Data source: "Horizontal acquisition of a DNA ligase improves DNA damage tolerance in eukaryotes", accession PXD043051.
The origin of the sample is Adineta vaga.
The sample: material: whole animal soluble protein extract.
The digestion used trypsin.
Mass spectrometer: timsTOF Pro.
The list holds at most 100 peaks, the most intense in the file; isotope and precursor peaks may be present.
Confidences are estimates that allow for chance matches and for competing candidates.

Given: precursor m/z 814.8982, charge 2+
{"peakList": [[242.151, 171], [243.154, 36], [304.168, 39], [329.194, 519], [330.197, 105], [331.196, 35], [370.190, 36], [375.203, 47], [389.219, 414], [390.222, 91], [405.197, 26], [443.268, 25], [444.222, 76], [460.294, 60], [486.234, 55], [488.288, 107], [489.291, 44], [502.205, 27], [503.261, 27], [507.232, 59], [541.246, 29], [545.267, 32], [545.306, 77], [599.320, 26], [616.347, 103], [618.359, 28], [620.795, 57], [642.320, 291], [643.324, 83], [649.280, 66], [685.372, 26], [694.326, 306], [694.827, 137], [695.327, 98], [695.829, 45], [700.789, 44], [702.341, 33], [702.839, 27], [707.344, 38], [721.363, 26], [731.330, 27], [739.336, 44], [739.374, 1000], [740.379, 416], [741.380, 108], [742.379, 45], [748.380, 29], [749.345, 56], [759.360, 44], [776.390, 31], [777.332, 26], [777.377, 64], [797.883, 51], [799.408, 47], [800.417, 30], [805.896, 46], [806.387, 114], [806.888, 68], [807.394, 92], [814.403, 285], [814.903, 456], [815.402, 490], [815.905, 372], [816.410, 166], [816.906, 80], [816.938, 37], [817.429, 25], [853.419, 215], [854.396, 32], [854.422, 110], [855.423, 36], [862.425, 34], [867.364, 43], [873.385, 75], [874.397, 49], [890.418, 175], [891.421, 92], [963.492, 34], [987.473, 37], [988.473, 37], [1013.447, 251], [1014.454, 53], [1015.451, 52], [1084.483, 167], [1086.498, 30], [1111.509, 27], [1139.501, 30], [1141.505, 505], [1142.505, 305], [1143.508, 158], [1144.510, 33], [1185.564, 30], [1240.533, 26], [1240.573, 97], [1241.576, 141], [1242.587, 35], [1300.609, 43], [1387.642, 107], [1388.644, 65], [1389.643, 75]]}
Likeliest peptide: LQFVGAC[Carbamidomethyl]NPPTDPGR, possible, 50%; or IQFVGAC[Carbamidomethyl]NPPTDPGR, possible, 50%
Labelled peaks for the first candidate: {"329.194": "y3+", "444.222": "y4+", "545.267": "y5+", "642.320": "y6+", "739.374": "y7+", "370.190": "y7++", "853.419": "y8+", "1013.447": "y9+", "507.232": "y9++", "1084.483": "y10+", "1141.505": "y11+", "1240.573": "y12+", "620.795": "y12++", "1387.642": "y13+", "694.326": "y13++", "242.151": "b2+", "389.219": "b3+", "488.288": "b4+", "545.306": "b5+", "616.347": "b6+", "890.418": "b8+", "987.473": "b9+", "1185.564": "b11+", "1300.609": "b12+", "721.363": "y7-H2O+", "749.345": "y14-H2O++", "599.320": "b6-NH3+", "759.360": "b7-NH3+", "873.385": "b8-NH3+", "460.294": "a4+", "862.425": "a8+", "805.896": "parent-H2O++", "806.387": "parent-NH3++", "304.168": "int FVG", "375.203": "int QFV", "243.154": "b2+ iso1", "330.197": "y3+ iso1", "390.222": "b3+ iso1", "489.291": "b4+ iso1", "643.324": "y6+ iso1", "694.827": "y13++ iso1", "695.327": "y13++ iso2", "695.829": "y13++ iso3", "740.379": "y7+ iso1", "741.380": "y7+ iso2", "742.379": "y7+ iso3", "806.888": "parent-NH3++ iso1", "807.394": "parent-NH3++ iso2", "854.422": "y8+ iso1", "855.423": "y8+ iso2", "891.421": "b8+ iso1", "988.473": "b9+ iso1", "1014.454": "y9+ iso1", "1015.451": "y9+ iso2", "1142.505": "y11+ iso1", "1143.508": "y11+ iso2", "1144.510": "y11+ iso3", "1241.576": "y12+ iso1", "1242.587": "y12+ iso2", "1388.644": "y13+ iso1", "1389.643": "y13+ iso2"}